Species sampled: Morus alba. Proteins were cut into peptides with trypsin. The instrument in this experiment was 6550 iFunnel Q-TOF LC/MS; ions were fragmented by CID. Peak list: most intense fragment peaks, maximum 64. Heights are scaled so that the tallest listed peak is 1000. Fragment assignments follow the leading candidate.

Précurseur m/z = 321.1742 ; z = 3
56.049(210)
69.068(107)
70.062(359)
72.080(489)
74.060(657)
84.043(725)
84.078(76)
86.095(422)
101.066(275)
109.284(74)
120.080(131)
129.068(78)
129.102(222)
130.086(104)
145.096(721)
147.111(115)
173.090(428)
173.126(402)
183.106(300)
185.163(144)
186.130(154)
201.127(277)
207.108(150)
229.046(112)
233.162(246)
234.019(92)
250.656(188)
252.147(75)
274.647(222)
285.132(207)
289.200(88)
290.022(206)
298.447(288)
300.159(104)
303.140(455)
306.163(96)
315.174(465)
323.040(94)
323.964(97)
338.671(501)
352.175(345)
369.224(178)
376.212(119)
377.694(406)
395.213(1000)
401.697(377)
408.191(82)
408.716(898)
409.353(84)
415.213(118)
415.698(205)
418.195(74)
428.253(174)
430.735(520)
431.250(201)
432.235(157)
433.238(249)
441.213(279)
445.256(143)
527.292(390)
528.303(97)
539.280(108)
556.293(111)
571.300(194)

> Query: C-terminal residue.
Lysine [K].

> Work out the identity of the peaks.
147.111 y1 | 74.060 y1++ | 376.212 y4 | 539.280 y5 | 338.671 y6++ | 395.213 y7++ | 430.735 y8++ | 173.090 b2 | 129.102 y1-H2O | 130.086 y1-NH3 | 145.096 a2 | 315.174 p-H2O+++ | 86.095 immonium L/I

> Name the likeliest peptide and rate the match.
TALHYAASK
Probability correct: 0.98